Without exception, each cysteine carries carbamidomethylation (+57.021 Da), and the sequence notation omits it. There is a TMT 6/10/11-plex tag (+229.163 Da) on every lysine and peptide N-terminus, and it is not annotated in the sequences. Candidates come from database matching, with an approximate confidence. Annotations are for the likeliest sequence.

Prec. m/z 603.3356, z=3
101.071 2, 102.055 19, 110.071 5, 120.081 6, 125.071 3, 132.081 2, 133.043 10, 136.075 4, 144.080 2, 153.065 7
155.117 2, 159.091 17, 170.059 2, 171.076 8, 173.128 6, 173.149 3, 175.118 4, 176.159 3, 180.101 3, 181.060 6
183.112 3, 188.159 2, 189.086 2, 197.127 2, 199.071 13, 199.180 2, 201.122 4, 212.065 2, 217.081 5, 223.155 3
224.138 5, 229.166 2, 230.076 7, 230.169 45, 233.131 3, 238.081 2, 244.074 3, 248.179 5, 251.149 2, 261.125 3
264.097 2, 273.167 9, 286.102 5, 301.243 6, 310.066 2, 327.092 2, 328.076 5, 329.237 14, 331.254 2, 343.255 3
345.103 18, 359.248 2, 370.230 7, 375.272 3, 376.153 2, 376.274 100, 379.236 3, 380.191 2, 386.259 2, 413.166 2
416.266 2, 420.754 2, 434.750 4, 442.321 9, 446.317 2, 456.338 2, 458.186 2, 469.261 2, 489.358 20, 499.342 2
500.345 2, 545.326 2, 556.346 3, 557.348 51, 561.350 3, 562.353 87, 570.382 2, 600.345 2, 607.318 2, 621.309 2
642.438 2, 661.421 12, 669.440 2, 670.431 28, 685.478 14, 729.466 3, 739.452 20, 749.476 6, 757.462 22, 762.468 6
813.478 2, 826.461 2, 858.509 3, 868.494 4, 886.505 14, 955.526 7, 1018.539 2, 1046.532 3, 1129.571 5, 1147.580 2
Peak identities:
y1 376.274
y2 562.353
b3 557.348
cleaved tag 230.169
b4 670.431
b5 757.462
b5-H2O 739.452
E immonium 102.055
W immonium 159.091
b6 886.505
b1 329.237
int(SE-H2O) 199.071
y3 661.421
C(cam) immonium 133.043
b2 442.321
y2-NH3^2 273.167
int(LS-CO) 173.128
a1 301.243
y4 762.468
b8-H2O 1129.571
int(SE) 217.081
b6-H2O 868.494
int(LS) 201.122
int(LS-H2O) 183.112
a6 858.509
a5 729.466
b7 1046.532
y2-NH3 545.326
int(SE-CO) 189.086
y1-NH3 359.248
a4 642.438
b8 1147.580
a7 1018.539
Interpretation: VIDLSECTVWK
Estimated probability: 0.99
Runners-up: nothing close
Theoretical neutral mass: 1806.9956 Da | Intensity explained: 68% | Bonds covered: 10 of 10 | Protein match: GRB2-associated-binding protein 3 (Gab3, Q8BSM5)

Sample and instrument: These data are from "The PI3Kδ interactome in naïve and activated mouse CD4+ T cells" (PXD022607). Species sampled: Mus musculus. The protease here was trypsin. Peptides were fragmented with HCD and the spectra were recorded on Q Exactive Plus.